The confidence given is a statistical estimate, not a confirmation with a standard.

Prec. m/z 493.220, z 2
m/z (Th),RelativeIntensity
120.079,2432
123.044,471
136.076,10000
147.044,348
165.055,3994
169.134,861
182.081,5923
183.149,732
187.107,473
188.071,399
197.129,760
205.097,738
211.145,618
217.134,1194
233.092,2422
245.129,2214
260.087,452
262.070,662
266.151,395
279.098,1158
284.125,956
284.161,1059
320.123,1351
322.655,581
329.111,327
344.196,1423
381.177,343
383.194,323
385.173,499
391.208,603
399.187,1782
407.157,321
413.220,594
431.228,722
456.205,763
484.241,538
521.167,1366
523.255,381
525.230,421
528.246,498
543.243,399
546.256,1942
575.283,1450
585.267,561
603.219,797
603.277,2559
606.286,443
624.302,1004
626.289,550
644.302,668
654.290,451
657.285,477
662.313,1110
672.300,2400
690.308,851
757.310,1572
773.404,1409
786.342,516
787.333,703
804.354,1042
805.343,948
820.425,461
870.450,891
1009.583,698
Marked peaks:
y1 +Y: 182.08
b2 +FP: 245.13
b3 +V: 344.20
b4 +S: 431.23
b5 +D: 546.26
b6 +G: 603.28
b7 +S: 690.31
b8 +N: 804.35
y2-NH3: 279.10
b4-H2O: 413.22
b5-H2O: 528.25
b6-H2O: 585.27
b7-H2O: 672.30
b8-H2O: 786.34
b8-NH3: 787.33
a2: 217.13
a6: 575.28
a7: 662.31
internal-PV-CO: 169.13
internal-VS: 187.11
internal-PV: 197.13
internal-SDG: 260.09
internal-PVS-H2O: 266.15
internal-PVS: 284.16
internal-PVSD: 399.19
internal-PVSDGS: 543.24
immonium F: 120.08
immonium Y: 136.08
Call: FPVSDGSNY
Probability correct: 80%
Competing matches: PFVSDGSNY 20%
The order of two neighbouring residues is in doubt.

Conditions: The sample was sourced from Homo sapiens. The workflow contained no protease digestion step. Run on Q Exactive.